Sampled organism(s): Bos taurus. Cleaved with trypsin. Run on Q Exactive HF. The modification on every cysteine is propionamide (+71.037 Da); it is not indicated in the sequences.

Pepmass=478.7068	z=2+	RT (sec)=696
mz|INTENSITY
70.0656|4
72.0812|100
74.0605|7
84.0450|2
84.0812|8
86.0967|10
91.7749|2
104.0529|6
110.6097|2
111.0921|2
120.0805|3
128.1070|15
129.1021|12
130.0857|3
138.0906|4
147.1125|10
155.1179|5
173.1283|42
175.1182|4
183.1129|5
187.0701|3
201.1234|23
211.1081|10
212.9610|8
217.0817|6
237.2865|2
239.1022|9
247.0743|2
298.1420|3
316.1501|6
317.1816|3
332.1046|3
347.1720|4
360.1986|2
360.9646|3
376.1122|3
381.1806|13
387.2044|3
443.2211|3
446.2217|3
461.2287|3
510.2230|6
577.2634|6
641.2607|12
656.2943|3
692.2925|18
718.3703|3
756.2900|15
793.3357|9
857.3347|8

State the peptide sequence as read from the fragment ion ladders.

The precursor sits at m/z 478.7068 with charge 2+, so the neutral mass is 955.399 Da.

y ions, from the C-terminus, starting at water plus a proton (19.018):
y1 147.1125: +128.0947 = K
y3 381.1806: +234.0681 = possibly M(+15.99) + S (order not shown)
y4 510.2230: +129.0424 = E
y5 641.2607: +131.0377 = M
y6 756.2900: +115.0293 = D
y7 857.3347: +101.0447 = T
Gap between the last y ion and the whole peptide (MH+): 99.07 = V

b-ion series, N-terminus onward, starting at 1.007 (a proton):
b2 201.1234: +200.1161 = possibly L/I + S, or T + V (order not shown)
b3 316.1501: +115.0267 = D

The steps fix VTDME{234.0681}K, where a mass stands for residues that they leave open.

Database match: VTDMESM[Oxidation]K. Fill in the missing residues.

The gap of 234.0681 is SM[Oxidation], calculated 234.067.
Peptide mass: 955.399 Da (calculated).

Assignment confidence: 99%
Marked peaks:
imm V 72.08
imm T 74.06
imm E-H2O 84.05
imm K-NH3 84.08
imm M 104.05
y1-H2O 129.10
y1-NH3 130.09
y1 147.11
a2 173.13
b2-H2O 183.11
b2 201.12
internal TD 217.08
internal DM 247.07
b3-H2O 298.14
b3 316.15
y3-CH4SO 317.18
y3 381.18
y4-CH4SO 446.22
y4 510.22
y5-CH4SO 577.26
y5 641.26
y6-CH4SO 692.29
y6 756.29
y7-CH4SO 793.34
y7 857.33